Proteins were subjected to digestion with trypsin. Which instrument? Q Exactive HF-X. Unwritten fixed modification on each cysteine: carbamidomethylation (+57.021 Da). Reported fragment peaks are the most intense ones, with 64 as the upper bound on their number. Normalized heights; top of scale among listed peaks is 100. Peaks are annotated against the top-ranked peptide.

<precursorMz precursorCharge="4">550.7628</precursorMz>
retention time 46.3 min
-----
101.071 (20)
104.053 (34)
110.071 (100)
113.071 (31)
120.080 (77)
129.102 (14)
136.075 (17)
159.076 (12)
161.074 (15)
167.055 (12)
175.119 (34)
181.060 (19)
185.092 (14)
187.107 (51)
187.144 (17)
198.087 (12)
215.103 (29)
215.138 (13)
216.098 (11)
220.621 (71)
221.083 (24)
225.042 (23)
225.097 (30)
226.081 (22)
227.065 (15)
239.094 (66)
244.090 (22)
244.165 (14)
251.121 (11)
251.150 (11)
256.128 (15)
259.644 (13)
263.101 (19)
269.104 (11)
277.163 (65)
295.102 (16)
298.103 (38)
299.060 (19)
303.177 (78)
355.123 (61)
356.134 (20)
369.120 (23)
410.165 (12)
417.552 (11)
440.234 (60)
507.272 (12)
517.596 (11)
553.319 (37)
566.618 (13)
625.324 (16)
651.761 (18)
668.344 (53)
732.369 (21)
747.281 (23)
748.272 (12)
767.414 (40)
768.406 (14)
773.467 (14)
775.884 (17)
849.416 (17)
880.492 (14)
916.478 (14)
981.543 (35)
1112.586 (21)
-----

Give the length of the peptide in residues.
The peptide has 20 residues.

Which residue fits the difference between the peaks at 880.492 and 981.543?
Here the gap is 101.051, a match for threonine (T) with its residue mass of 101.048.

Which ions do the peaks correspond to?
{"y1": 175.119, "y3": 303.177, "y4": 440.234, "y4(2+)": 220.621, "y5": 553.319, "y5(2+)": 277.163, "y6": 668.344, "y7": 767.414, "y8": 880.492, "y9": 981.543, "y10": 1112.586, "y11(2+)": 625.324, "y14(2+)": 775.884, "y14(3+)": 517.596, "y15(2+)": 849.416, "y15(3+)": 566.618, "b2": 244.090, "b2-H2O": 226.081, "b2-NH3": 227.065, "b3-NH3": 298.103, "b4-NH3": 355.123, "b7-H2O": 747.281, "b12-H2O(2+)": 651.761, "a1": 101.071, "a2": 216.098, "internal-VS": 187.107, "internal-TI-CO": 187.144, "internal-DV": 215.103, "internal-TI": 215.138, "internal-SH": 225.097, "internal-LH": 251.150, "internal-FD": 263.101, "internal-HM": 269.104, "internal-SHM": 356.134, "immonium M": 104.053, "immonium H": 110.071, "immonium F": 120.080}

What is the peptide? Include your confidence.
QDAGMFDVSHMTIVDLHGAR
Confidence in the match: 99%

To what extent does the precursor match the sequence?
With a calculated m/z of 550.7623, the error comes to +0.9 ppm.

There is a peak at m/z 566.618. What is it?
The peak at m/z 566.618 is the ion y15(3+), which here means the last 15 residues (FDVSHMTIVDLHGAR), charge 3+.